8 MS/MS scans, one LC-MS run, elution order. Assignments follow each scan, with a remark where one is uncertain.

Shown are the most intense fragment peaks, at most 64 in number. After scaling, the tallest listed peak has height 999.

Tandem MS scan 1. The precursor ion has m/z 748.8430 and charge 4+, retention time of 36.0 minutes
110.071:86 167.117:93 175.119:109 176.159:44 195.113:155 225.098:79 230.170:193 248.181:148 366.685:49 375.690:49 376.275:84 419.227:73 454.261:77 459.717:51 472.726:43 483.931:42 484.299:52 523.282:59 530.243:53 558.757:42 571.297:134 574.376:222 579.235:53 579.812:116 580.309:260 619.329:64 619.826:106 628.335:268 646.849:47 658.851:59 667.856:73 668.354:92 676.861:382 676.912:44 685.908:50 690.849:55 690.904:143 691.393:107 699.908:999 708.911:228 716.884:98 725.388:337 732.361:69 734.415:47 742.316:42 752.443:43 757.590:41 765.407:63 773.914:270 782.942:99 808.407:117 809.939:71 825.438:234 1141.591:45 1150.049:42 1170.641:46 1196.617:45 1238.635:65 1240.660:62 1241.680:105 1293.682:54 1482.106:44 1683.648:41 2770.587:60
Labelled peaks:
- 676.86: y12++
- 725.39: y13++
- 773.91: y14++
- 628.34: y11++
- 580.31: b4-H3PO4+
- 230.17: whole tag
- 195.11: PP internal
- 571.30: y10-NH3++
- 808.41: y7+
- 579.81: y10++
- 175.12: y1+
- 619.83: y11-NH3++
- 167.12: PP-CO internal
- 668.35: y12-NH3++
- 110.07: immonium H
- 225.10: SH internal
- 454.26: b2+
- 419.23: y11+++
- 667.86: y12-H2O++
- 1238.64: y11-NH3+
- 619.33: y11-H2O++
- 765.41: y14-NH3++
- 523.28: b3-H3PO4+
- 1141.59: y10-NH3+
- 483.93: y13+++
Peptide: (+229.16)-SHS(+79.97)GTS(+79.97)PDNTAPPPPPPRPQPSHSR isolated at M+2
Confidence in the match: low
Other contenders: (+229.16)-SHS(+79.97)GT(+79.97)SPDNTAPPPPPPRPQPSHSR isolated at M+2 (very low); (+229.16)-SHSGT(+79.97)S(+79.97)PDNTAPPPPPPRPQPSHSR isolated at M+2 (very low); (+229.16)-S(+79.97)HSGTS(+79.97)PDNTAPPPPPPRPQPSHSR isolated at M+2 (very low)

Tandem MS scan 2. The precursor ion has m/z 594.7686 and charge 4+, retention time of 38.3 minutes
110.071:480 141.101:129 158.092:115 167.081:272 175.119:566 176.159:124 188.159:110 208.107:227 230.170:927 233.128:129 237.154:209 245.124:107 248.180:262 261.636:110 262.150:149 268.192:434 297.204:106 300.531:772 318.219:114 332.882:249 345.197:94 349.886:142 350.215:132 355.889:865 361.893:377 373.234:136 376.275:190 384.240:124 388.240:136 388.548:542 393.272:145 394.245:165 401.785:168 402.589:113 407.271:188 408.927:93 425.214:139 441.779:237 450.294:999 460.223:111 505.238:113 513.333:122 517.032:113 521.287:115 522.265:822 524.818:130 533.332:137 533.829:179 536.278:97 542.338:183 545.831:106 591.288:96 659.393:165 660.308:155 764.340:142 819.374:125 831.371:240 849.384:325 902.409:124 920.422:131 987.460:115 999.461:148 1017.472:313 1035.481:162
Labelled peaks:
- 450.29: b4-H3PO4++
- 230.17: whole tag
- 522.27: y4+
- 175.12: y1+
- 849.38: y9-H3PO4+
- 1017.47: y11-H3PO4+
- 237.15: b2++
- 407.27: b3-NH3++
- 262.15: y2+
- 425.21: y3+
- 920.42: y10-H3PO4+
- 158.09: y1-NH3+
- 505.24: y4-NH3+
- 261.64: y4++
- 245.12: y2-NH3+
- 591.29: y5-H3PO4+
Peptide: (+229.16)-SRK(+229.16)S(+79.97)PS(+79.97)PAGGGSS(+79.97)PYSR
Confidence in the match: moderate
Other contenders: (+229.16)-S(+79.97)RK(+229.16)SPS(+79.97)PAGGGSS(+79.97)PYSR (very low); (+229.16)-SRK(+229.16)S(+79.97)PS(+79.97)PAGGGS(+79.97)SPYSR (very low)
Protein: Cyclin-dependent kinase 13 (CDK13, Q14004)
Protein's organism: Homo sapiens

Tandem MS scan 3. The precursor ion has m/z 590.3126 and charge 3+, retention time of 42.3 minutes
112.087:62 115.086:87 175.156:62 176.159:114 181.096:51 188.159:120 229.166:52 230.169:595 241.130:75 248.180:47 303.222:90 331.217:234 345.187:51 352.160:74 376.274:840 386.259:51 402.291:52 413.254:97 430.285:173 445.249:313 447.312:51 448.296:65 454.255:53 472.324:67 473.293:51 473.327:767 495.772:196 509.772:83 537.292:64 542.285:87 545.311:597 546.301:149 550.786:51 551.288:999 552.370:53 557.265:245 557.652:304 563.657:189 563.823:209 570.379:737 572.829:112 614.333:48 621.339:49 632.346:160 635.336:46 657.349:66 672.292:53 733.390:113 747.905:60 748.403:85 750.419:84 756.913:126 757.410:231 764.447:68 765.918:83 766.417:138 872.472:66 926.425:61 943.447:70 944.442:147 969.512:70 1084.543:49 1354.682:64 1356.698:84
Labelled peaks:
- 551.29: b8-H3PO4++
- 376.27: y1+
- 473.33: y2+
- 570.38: y3+
- 545.31: b3+
- 230.17: whole tag
- 557.65: parent-H3PO4+++
- 331.22: b1+
- 563.82: y8-H3PO4++
- 430.29: b2+
- 303.22: a1+
- 112.09: immonium R-NH3
- 552.37: y3-H2O+
- 402.29: a2+
- 621.34: y9-H3PO4++
- 614.33: b4-H3PO4+
Peptide: (+229.16)-TVN(+0.98)S(+79.97)TRETPPK(+229.16)
Confidence in the match: moderate

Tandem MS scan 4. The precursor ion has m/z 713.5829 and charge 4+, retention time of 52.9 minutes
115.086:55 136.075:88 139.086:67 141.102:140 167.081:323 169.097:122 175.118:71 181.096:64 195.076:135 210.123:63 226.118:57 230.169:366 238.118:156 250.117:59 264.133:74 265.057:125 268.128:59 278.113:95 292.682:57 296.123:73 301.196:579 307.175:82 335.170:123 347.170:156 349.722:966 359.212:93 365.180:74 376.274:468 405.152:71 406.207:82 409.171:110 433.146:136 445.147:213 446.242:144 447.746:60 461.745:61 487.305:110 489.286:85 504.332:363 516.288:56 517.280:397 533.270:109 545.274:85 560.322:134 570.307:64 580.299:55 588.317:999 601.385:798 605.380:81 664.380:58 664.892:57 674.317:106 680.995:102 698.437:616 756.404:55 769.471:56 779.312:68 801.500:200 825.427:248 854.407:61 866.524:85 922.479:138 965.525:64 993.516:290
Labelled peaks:
- 588.32: b4+
- 349.72: y4++
- 601.39: y3+
- 698.44: y4+
- 301.20: y3++
- 376.27: y1+
- 517.28: b3+
- 230.17: whole tag
- 504.33: y2+
- 993.52: b9-H3PO4+
- 825.43: b7-H3PO4+
- 446.24: b2+
- 141.10: AP-CO internal
- 922.48: b8-H3PO4+
- 433.15: PAS(+79.97)P internal
- 560.32: a4+
- 265.06: S(+79.97)P internal
- 169.10: AP internal
- 487.31: y2-NH3+
- 359.21: b1+
- 489.29: a3+
- 866.52: y6+
- 570.31: b4-H2O+
- 292.68: y3-NH3++
- 226.12: PQ internal
- 769.47: y5+
- 756.40: b6+
Peptide: (+229.16)-ESAAPAS(+79.97)PAPS(+79.97)PAPS(+79.97)PTPAPPQK(+229.16)
Confidence in the match: low
Other contenders: (+229.16)-ESAAPAS(+79.97)PAPS(+79.97)PAPSPT(+79.97)PAPPQK(+229.16) (very low); (+229.16)-ESAAPAS(+79.97)PAPSPAPS(+79.97)PT(+79.97)PAPPQK(+229.16) (very low)
Protein: MAP7 domain-containing protein 1 (MAP7D1, Q3KQU3)
Protein's organism: Homo sapiens

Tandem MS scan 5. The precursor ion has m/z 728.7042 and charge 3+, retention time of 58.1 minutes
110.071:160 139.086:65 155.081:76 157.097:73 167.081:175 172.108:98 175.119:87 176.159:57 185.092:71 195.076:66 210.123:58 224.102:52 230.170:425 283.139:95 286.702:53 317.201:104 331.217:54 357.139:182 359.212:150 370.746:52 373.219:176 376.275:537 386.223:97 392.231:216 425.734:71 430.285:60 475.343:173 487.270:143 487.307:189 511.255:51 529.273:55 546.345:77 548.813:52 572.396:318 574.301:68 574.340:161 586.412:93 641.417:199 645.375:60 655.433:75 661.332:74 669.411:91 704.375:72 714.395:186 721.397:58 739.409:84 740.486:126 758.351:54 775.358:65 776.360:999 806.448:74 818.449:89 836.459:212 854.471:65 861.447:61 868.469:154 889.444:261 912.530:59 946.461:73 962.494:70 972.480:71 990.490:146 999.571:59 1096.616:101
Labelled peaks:
- 776.36: b5+
- 376.28: y1+
- 230.17: whole tag
- 572.40: y3+
- 889.44: b6+
- 641.42: y4-H3PO4+
- 357.14: PSGD internal
- 167.08: PS-H2O internal
- 475.34: y2+
- 359.21: b1+
- 990.49: b7+
- 487.27: b2+
- 740.49: y5-H3PO4+
- 1096.62: y9-H3PO4+
- 661.33: b4+
- 157.10: PS-CO internal
- 185.09: PS internal
- 972.48: b7-H2O+
- 962.49: a7+
- 574.30: b3+
- 861.45: a6+
- 999.57: y8-H3PO4+
- 912.53: y7-H3PO4+
- 758.35: b5-H2O+
- 331.22: a1+
- 286.70: y3++
- 548.81: y9-H3PO4++
- 370.75: y5-H3PO4++
Peptide: (+229.16)-EQSSDLTPSGDVS(+79.97)PVK(+229.16)
Confidence in the match: very high
Formula: C84[13C]8H153N20[15N]2O36P
Share of listed intensity explained: 58%
Protein: Microprocessor complex subunit DGCR8 (DGCR8, Q8WYQ5)
Protein's organism: Homo sapiens

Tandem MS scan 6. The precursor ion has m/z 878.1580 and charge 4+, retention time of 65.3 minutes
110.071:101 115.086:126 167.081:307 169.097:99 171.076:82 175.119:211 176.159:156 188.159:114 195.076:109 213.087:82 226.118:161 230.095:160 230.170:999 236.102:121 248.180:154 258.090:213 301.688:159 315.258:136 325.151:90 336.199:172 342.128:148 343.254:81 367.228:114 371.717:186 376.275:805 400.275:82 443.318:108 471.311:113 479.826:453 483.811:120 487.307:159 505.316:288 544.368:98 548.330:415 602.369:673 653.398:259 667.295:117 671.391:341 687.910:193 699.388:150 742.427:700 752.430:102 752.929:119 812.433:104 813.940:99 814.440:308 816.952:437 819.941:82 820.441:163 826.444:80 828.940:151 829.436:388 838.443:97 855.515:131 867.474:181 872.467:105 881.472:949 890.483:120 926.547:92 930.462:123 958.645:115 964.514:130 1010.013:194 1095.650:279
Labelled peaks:
- 230.17: whole tag
- 881.47: b11-H3PO4++
- 376.28: y1+
- 742.43: y5-H3PO4+
- 602.37: y3+
- 816.95: b10-H3PO4++
- 548.33: b5++
- 671.39: y4-H3PO4+
- 505.32: y2+
- 1095.65: b5+
- 653.40: b7++
- 258.09: PC(+57.02) internal
- 1010.01: b13-H3PO4++
- 687.91: b8-H3PO4++
- 371.72: y5-H3PO4++
- 336.20: y4-H3PO4++
- 230.10: PC(+57.02)-CO internal
- 301.69: y3++
- 487.31: y2-H2O+
- 855.52: y6-H3PO4+
- 930.46: b11++
- 483.81: b4++
- 752.93: b9-H3PO4++ M+1
- 367.23: b1+
- 752.43: b9-H3PO4++
- 110.07: immonium H
- 926.55: y7-H3PO4+
Peptide: (+229.16)-HIK(+229.16)EEPLS(+79.97)EEEPC(+57.02)TS(+79.97)TAIAS(+79.97)PEK(+229.16)
Confidence in the match: low
Other contenders: (+229.16)-HIK(+229.16)EEPLS(+79.97)EEEPC(+57.02)T(+79.97)STAIAS(+79.97)PEK(+229.16) (very low); (+229.16)-HIK(+229.16)EEPLS(+79.97)EEEPC(+57.02)TST(+79.97)AIAS(+79.97)PEK(+229.16) (very low)
Protein: Nucleolar protein 58 (NOP58, Q9Y2X3)
Protein's organism: Homo sapiens

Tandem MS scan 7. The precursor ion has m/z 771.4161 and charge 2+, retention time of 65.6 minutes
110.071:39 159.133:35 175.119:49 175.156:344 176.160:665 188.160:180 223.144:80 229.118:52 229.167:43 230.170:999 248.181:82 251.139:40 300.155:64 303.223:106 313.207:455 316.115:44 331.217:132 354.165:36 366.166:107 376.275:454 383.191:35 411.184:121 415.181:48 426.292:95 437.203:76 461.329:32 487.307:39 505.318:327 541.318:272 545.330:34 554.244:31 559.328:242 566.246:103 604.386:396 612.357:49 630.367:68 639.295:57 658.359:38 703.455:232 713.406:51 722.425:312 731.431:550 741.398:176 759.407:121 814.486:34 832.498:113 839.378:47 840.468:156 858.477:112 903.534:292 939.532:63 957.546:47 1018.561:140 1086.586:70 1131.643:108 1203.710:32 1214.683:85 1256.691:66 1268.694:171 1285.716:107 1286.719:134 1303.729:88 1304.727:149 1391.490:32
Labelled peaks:
- 230.17: whole tag
- 376.28: y1+
- 604.39: y3+
- 505.32: y2+
- 722.43: parent-H3PO4++
- 903.53: y6+
- 541.32: b3-H3PO4+
- 703.46: y4+
- 741.40: b5-H3PO4+
- 840.47: b6-H3PO4+
- 1018.56: y7+
- 411.18: b1+
- 832.50: y5+
- 1131.64: y8+
- 426.29: b2-H3PO4+
- 300.16: LDA internal
- 939.53: b7-H3PO4+
- 639.30: b3+
- 612.36: b4-H3PO4+
- 415.18: DAEV internal
- 839.38: b5+
- 316.12: DAE internal
- 487.31: y2-H2O+
- 383.19: a1+
- 814.49: y5-H2O+
Peptide: (+229.16)-T(+79.97)LDAEVVEK(+229.16)
Confidence in the match: very high
Formula: C59[13C]8H115N12[15N]2O24P
Share of listed intensity explained: 49%
Protein: Negative elongation factor A (NELFA, Q9H3P2)
Protein's organism: Homo sapiens

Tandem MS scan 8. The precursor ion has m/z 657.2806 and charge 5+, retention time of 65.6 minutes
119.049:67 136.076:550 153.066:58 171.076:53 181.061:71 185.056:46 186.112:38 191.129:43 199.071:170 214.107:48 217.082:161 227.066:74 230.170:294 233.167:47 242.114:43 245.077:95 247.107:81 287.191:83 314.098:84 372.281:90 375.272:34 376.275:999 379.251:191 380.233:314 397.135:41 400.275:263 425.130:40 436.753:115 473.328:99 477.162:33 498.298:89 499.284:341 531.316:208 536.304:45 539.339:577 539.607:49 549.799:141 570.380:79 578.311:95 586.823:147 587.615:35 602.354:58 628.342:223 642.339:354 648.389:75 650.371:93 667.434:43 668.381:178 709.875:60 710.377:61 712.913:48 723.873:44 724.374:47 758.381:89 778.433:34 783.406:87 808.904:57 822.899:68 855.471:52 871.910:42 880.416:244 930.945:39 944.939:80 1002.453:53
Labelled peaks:
- 376.28: y1+
- 539.34: y2+
- 136.08: immonium Y
- 642.34: b11++
- 230.17: whole tag
- 400.28: b2+
- 880.42: b15-H3PO4++
- 531.32: b3+
- 668.38: y3+
- 199.07: DT-H2O internal
- 217.08: DT internal
- 549.80: b9++
- 436.75: b7++
- 578.31: b10++
- 245.08: ED internal
- 650.37: y3-H2O+
- 372.28: a2+
- 758.38: b13-H3PO4++
- 783.41: y4+
- 287.19: b1+
- 944.94: b16-H3PO4++
- 227.07: ED-H2O internal
- 822.90: b14-H3PO4++
- 602.35: b4+
- 1002.45: b17-H3PO4++
- 855.47: b7-NH3+
- 724.37: b12++ M+1
- 723.87: b12++
Peptide: (+229.16)-GLMAGGRPEGQYS(+79.97)EDEDTDT(+79.97)DEYK(+229.16) isolated at M+1
Confidence in the match: low
Other contenders: (+229.16)-GLMAGGRPEGQYS(+79.97)EDEDT(+79.97)DTDEYK(+229.16) isolated at M+1 (low)
Protein: Chaperone Ric-8A (RIC8A, Q9NPQ8)
Protein's organism: Homo sapiens

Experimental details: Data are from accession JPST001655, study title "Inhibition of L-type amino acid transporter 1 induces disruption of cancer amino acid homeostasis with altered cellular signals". The sample under study is from Homo sapiens. Recorded for this sample: material: biliary tract cancer cells; strain: KKU-055; time: 30 min; extract: Fe(III)-IMAC phosphopeptide enrichment. Enzyme: trypsin. What were the spectra measured on? Q Exactive.